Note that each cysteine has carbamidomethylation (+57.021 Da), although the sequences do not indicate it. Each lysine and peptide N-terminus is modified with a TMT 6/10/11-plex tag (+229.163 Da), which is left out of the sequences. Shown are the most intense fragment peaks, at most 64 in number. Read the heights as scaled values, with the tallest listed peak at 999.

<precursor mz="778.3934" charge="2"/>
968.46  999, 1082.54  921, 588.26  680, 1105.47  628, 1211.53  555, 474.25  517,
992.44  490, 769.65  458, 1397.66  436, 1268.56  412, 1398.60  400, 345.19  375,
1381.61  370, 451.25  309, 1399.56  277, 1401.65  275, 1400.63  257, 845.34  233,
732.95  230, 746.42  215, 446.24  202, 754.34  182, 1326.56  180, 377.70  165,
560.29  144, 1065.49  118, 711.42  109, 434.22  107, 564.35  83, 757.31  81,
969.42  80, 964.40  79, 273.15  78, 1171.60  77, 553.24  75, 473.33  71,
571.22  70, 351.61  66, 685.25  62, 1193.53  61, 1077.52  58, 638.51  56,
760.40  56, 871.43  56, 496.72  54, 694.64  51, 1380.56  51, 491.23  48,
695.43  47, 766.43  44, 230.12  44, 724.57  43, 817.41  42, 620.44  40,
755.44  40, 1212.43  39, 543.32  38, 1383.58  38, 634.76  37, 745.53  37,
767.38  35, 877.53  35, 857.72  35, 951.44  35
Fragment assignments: 451.25 y3; 564.35 y4; 711.42 y5; 871.43 y6; 968.46 y7; 1082.54 y8; 1211.53 y9; 345.19 b1; 474.25 b2; 588.26 b3; 685.25 b4; 845.34 b5; 992.44 b6; 1105.47 b7; 1268.56 b8; 1381.61 b9; 434.22 y3-NH3; 951.44 y7-NH3; 1065.49 y8-NH3; 1193.53 y9-H2O; 571.22 b3-NH3; 446.24 a2; 560.29 a3; 817.41 a5; 964.40 a6; 1077.52 a7; 769.65 parent-H2O++; 969.42 y7 isotope; 1212.43 y9 isotope
Leading candidate: DENPCFLYLR, probability 0.99
Theoretical neutral mass: 1554.7704 Da | Mass error: +1.2 ppm | Backbone bonds with an ion: 9 of 9 | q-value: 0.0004 | Source protein: ATPase PAAT (PAAT, Q9H8K7) | Residues: 69-78 | Protein's organism: Homo sapiens

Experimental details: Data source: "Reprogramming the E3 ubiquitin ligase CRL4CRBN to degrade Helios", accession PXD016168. The origin of the sample is Homo sapiens. The study develops small-molecule molecular glues that reprogram the CRL4-CRBN E3 ligase to degrade the Treg transcription factor Helios. Global proteomics in Jurkat cells treated with DMSO (triplicate) or 1 µM of compound ALV1 or ALV2 for 4 hours assesses degradation selectivity, with all conditions multiplexed in one TMT 11-plex pool analysed as 24 fractions. The sample: run type: fraction series; strain: Jurkat; material: cells; health: T-cell acute lymphoblastic leukemia cell line; time: 4 hours; tmt channels: vehicle (DMSO) x3, ALV1 1 µM, ALV2 1 µM; fraction: 2. Proteolytic enzyme: trypsin. Acquisition: CID on Orbitrap Fusion Lumos. Fragment m/z values are accurate only to about 0.5.